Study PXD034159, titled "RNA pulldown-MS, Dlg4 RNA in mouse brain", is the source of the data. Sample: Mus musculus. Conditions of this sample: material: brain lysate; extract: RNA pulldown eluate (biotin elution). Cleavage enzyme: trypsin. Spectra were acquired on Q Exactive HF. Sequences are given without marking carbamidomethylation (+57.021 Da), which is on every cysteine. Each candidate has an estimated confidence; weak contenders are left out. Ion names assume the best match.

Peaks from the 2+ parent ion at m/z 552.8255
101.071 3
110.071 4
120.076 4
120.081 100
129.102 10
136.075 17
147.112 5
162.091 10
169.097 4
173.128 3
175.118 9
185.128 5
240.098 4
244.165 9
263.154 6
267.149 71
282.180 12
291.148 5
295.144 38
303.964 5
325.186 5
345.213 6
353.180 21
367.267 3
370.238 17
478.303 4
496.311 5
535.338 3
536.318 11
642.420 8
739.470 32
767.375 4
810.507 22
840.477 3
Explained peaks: 147.112: y1 | 244.165: y2 | 345.213: y3 | 642.420: y6 | 739.470: y7 | 370.238: y7++ | 810.507: y8 | 295.144: b2 | 129.102: y1-H2O | 267.149: a2 | 169.097: int(AP) | 185.128: int(AI) | 282.180: int(PAI) | 496.311: int(PAILT) | 120.081: imm. F
Putative IDs:
1. FFAPAILTPK, probability 0.99
Calculated mass: 1103.6379 Da; Cleavages seen: 6 of 9; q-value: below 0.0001; Protein: RasGAP-activating-like protein 1 (Rasal1, Q9Z268); Protein positions: 472-481; Species: Mus musculus; Stretches of unproven order: A5-L7